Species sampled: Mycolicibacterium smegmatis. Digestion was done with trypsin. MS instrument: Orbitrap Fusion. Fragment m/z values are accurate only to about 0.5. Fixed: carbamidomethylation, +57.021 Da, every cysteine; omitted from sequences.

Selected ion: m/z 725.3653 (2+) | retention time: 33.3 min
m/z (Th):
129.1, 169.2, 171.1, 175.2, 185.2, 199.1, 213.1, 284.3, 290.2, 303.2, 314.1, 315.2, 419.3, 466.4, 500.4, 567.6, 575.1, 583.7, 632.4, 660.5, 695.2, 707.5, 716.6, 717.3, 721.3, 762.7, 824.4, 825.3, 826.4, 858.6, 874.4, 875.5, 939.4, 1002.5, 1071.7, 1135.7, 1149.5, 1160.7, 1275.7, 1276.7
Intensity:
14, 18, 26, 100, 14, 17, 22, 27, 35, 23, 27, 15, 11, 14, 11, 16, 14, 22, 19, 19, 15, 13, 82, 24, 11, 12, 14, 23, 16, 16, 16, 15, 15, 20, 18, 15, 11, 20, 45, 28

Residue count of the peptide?
12 amino acid residues.

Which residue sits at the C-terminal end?
Residue: arginine (R).

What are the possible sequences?
LGLFSGHYREDR
Posterior probability: 99%

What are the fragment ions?
171.1 (b2); 175.2 (y1); 284.3 (b3); 290.2 (y2); 419.3 (y3); 500.4 (b5-H2O); 716.6 (precursor-H2O++); 721.3 (y5-NH3); 875.5 (y6 or b8); 1002.5 (y8-NH3); 1149.5 (y9-NH3); 1160.7 (b10); 1275.7 (b11); 1276.7 (b11 isotope)

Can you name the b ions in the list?
b2, b3, b10 and b11.

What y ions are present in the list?
y1, y2 and y3.

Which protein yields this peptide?
L-cysteine:1D-myo-inositol 2-amino-2-deoxy-alpha-D-glucopyranoside ligase (mshC, A0QZY0), residues 315 to 326.

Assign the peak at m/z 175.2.
At m/z 175.2: y1, corresponding to the last residue (R), charge 1+.